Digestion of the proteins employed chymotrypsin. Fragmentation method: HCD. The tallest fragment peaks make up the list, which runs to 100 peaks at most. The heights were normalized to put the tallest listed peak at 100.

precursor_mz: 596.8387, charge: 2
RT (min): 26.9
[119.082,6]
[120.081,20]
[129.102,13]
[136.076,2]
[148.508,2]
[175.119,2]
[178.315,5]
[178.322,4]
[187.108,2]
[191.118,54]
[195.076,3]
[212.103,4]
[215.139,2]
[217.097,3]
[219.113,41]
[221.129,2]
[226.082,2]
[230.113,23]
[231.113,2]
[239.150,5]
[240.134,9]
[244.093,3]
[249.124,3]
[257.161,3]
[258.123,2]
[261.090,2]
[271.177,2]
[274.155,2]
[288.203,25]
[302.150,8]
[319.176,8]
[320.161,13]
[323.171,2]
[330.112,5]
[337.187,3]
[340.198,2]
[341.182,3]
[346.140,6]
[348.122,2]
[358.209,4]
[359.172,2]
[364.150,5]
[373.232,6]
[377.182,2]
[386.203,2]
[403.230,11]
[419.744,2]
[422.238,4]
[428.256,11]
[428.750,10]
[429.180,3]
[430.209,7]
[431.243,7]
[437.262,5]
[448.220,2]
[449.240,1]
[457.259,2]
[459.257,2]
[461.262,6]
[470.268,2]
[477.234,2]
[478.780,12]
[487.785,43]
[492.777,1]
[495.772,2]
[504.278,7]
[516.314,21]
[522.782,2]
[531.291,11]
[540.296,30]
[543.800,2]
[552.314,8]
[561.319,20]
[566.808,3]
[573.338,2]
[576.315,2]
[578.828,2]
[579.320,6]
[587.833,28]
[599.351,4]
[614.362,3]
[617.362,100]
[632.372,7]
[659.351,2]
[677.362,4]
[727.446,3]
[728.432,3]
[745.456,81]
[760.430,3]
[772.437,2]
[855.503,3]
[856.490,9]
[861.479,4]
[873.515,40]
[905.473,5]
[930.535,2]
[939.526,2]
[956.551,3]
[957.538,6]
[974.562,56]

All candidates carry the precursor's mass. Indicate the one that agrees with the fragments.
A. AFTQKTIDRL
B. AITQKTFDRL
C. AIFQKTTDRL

AFTQKTIDRL, labeled A. Counting the matched b and y ions gives 18 for A, 5 for B and 8 for C.

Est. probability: 0.99
Assigned peaks: [(617.362, "y5"), (745.456, "y6"), (974.562, "y8"), (191.118, "a2"), (487.785, "y8²⁺"), (219.113, "b2"), (873.515, "y7"), (587.833, "parent-H2O²⁺"), (288.203, "y2"), (230.113, "internal TQ"), (516.314, "y4"), (120.081, "imm F"), (561.319, "y9²⁺"), (320.161, "b3"), (478.780, "y8-H2O²⁺"), (531.291, "b9²⁺"), (403.230, "y3"), (428.256, "y7-H2O²⁺"), (428.750, "y7-NH3²⁺"), (856.490, "y7-NH3"), (302.150, "b3-H2O"), (552.314, "y9-H2O²⁺"), (430.209, "b4-H2O"), (373.232, "y6²⁺"), (957.538, "y8-NH3"), (437.262, "y7²⁺"), (905.473, "b8"), (599.351, "y5-H2O"), (677.362, "b6"), (212.103, "internal TQ-H2O"), (358.209, "internal TQK"), (855.503, "y7-H2O"), (728.432, "y6-NH3"), (249.124, "internal FT"), (956.551, "y8-H2O"), (727.446, "y6-H2O"), (257.161, "internal QK"), (340.198, "internal TQK-H2O"), (448.220, "b4"), (386.203, "y3-NH3"), (359.172, "internal FTQ-H2O"), (576.315, "b5"), (271.177, "y2-NH3"), (522.782, "b9-NH3²⁺"), (459.257, "internal TQKT"), (231.113, "internal FT-H2O"), (215.139, "internal TI"), (659.351, "b6-H2O"), (377.182, "internal FTQ"), (772.437, "b7-H2O"), (221.129, "internal FT-CO")]